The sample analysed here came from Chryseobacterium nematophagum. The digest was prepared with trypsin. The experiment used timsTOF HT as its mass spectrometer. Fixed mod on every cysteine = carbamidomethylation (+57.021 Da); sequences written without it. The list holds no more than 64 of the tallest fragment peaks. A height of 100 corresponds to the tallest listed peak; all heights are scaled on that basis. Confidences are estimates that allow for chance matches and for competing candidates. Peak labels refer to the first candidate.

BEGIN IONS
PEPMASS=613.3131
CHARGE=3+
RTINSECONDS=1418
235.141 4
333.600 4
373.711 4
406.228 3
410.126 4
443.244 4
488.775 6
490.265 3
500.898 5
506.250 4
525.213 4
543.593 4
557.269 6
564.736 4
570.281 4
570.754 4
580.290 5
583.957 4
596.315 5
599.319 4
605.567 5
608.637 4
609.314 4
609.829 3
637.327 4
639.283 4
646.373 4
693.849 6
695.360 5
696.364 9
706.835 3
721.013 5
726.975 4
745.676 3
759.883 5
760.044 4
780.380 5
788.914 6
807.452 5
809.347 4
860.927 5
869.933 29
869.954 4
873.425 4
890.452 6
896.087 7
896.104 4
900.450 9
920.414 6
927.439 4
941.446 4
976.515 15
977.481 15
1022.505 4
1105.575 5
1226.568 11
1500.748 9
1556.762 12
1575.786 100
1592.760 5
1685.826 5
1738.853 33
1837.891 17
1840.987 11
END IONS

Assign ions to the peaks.
646.373  y5
890.452  y7 +ED
977.481  y8 +S
1105.575  y9 +K
609.829  y10++ +I
695.360  y12++ +GN
759.883  y13++ +E
1575.786  y14 +G
1738.853  y15 +Y
869.933  y15++
580.290  y15+++
873.425  y7-NH3
1500.748  y13-H2O
860.927  y15-H2O++
235.141  a2

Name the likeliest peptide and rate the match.
VYGEGNIKSEDELKEK (99%)